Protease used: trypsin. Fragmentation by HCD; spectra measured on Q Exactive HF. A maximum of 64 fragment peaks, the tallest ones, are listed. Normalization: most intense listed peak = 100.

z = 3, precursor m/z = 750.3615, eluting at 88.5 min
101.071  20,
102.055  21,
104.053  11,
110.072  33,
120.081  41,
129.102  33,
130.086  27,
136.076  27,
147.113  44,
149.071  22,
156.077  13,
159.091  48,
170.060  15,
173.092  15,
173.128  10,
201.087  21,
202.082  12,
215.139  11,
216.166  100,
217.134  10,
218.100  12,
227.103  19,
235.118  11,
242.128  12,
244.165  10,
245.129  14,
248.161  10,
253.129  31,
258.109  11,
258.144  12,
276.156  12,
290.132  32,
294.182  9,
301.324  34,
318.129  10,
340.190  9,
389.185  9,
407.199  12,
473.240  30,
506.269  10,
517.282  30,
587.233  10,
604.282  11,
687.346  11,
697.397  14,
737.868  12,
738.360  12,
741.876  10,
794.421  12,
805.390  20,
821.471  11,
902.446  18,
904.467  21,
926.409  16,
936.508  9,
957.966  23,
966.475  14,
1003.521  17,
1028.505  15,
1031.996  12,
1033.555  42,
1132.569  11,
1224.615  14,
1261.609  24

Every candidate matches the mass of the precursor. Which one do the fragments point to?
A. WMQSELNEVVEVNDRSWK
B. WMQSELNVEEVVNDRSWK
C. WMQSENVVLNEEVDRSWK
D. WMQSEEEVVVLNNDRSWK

Option B.

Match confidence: 99%
What each peak is: [(147.113, "y1"), (805.390, "y6"), (904.467, "y7"), (1003.521, "y8"), (1132.569, "y9"), (1261.609, "y10"), (737.868, "y12++"), (794.421, "y13++"), (902.446, "y15++"), (966.475, "y16++"), (1031.996, "y17++"), (318.129, "b2"), (129.102, "y1-H2O"), (130.086, "y1-NH3"), (957.966, "y16-NH3++"), (290.132, "a2"), (101.071, "Q immonium"), (102.055, "E immonium"), (104.053, "M immonium"), (159.091, "W immonium")]